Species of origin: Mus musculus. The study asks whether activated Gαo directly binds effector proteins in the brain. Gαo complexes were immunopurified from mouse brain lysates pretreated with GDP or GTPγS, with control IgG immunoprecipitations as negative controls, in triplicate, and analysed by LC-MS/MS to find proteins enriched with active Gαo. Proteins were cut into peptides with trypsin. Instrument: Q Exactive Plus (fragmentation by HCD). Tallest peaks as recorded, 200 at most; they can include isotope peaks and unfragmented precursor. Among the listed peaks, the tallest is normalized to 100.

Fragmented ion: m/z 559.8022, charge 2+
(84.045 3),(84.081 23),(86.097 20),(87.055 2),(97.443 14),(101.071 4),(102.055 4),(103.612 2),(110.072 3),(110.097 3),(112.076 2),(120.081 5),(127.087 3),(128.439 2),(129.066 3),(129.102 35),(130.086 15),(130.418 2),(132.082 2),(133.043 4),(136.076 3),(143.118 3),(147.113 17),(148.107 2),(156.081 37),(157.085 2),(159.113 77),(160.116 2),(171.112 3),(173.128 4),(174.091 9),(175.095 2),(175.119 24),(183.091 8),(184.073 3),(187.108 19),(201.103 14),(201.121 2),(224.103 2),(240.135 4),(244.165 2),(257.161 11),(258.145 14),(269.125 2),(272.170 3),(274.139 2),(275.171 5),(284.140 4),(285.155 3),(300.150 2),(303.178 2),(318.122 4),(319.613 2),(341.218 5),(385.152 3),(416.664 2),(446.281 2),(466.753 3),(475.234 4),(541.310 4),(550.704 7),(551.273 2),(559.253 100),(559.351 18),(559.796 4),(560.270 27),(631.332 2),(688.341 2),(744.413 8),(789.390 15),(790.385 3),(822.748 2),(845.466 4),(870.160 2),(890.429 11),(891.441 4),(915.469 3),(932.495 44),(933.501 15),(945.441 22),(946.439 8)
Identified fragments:
* 147.11 = y1+
* 475.23 = y4+
* 631.33 = y5+
* 744.41 = y6+
* 845.47 = y7+
* 932.50 = y8+
* 466.75 = y8++
* 187.11 = b2+
* 274.14 = b3+
* 129.10 = y1-H2O+
* 130.09 = y1-NH3+
* 201.12 = y2-NH3+
* 915.47 = y8-NH3+
* 159.11 = a2+
* 84.08 = imm. K-NH3
* 86.10 = imm. L/I
* 133.04 = imm. C(cam)
* 160.12 = a2+ 13C
* 933.50 = y8+ 13C
Plausible peptides:
- SVSTLRPC[Carbamidomethyl]AK - 0.99
Formula: C46H83N15O15S; Monoisotopic mass: 1117.5914 Da; Share of listed intensity explained: 39%; Species: Mus musculus; Order taken from the database: S1-V2, P7-A9